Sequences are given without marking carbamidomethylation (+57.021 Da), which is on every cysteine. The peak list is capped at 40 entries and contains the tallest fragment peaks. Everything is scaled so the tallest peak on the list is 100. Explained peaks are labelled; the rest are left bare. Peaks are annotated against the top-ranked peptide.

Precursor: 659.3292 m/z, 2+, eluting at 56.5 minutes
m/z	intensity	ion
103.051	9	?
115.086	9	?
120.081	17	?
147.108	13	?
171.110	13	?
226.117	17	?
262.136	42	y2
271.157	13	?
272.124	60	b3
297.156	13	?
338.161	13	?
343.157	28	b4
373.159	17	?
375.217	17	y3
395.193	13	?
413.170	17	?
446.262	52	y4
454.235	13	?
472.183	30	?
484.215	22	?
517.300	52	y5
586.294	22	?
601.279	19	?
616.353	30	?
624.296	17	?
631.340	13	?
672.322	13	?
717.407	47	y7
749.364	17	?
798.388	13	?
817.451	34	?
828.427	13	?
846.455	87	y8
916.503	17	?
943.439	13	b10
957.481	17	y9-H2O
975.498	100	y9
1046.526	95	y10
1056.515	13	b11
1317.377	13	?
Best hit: GDVAEETVAALDK
P(correct): 0.99
PTMs: none
Molecular formula: C55H92N14O23
Calculated monoisotopic mass: 1316.6460 Da
Precursor error: -1.6 ppm
Observed mass: 1316.644 Da
Order not shown by the fragments: G1-V3, T7-V8, D12-K13

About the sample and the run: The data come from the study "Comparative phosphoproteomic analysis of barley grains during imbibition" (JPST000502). The study asks how after-ripening, which reduces grain dormancy, changes phosphosignaling in barley embryos during water imbibition. Freshly harvested and after-ripened half-grains were imbibed for 0, 1, 3 and 10 h, and the phosphoproteomes of the dissected embryos were compared. The sample: organism: Hordeum vulgare; strain: Golden Promise; material: embryo; extract: phosphopeptide enrichment (HAMMOC, titania). The protease here was trypsin. For these measurements the instrument was TripleTOF 5600.